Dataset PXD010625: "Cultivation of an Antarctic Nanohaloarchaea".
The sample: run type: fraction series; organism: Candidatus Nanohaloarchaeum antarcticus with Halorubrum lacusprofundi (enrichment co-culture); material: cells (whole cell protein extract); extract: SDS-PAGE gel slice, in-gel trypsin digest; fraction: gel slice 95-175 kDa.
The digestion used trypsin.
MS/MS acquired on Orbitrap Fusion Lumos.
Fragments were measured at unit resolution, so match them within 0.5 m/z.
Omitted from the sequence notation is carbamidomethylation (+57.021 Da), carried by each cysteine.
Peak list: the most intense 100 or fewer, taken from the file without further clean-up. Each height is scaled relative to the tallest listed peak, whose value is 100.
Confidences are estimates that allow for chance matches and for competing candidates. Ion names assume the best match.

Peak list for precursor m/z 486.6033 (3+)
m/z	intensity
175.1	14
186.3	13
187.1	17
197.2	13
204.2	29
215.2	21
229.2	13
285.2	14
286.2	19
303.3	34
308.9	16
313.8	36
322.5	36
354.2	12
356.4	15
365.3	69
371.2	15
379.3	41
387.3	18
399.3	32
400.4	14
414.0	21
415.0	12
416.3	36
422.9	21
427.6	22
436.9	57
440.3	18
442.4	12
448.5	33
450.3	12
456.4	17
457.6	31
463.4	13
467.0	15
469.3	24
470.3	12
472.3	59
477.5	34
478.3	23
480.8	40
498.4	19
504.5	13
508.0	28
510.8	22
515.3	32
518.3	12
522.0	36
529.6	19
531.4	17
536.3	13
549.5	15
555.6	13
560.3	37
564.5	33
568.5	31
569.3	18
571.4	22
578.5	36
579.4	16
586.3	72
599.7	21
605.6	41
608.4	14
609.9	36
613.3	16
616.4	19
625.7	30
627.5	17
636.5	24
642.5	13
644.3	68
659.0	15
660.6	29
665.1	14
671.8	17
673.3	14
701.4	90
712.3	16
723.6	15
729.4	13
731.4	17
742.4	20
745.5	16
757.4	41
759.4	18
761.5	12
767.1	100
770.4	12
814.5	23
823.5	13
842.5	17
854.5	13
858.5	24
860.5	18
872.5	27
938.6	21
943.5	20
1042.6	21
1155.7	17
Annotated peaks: 204.2 y(2) +GK | 303.3 y(3) +V | 416.3 y(4) +L | 586.3 y(6) +VA | 701.4 y(7) +D | 814.5 y(8) +I | 943.5 y(9) +E | 472.3 y(9)^2 | 536.3 y(10)^2 +K | 671.8 y(12)^2 +RD | 448.5 y(12)^3 | 387.3 b(3) +DRD | 515.3 b(4) +K | 644.3 b(5) +E | 757.4 b(6) +I | 379.3 b(6)^2 | 436.9 b(7)^2 +D | 1042.6 b(9) +VA | 522.0 b(9)^2 | 1155.7 b(10) +L | 578.5 b(10)^2 | 187.1 y(2)-NH3 | 286.2 y(3)-NH3 | 480.8 parent-H2O^3
Proposed peptides: {"DRDKEIDVALVGK": "confident"}
Formula: C62H108N18O22; Mass error: -0.3 ppm; Cleavages seen: 9 of 12; Observed mass: 1456.788 Da; Stretches of unproven order: R2-D3, V8-A9, G12-K13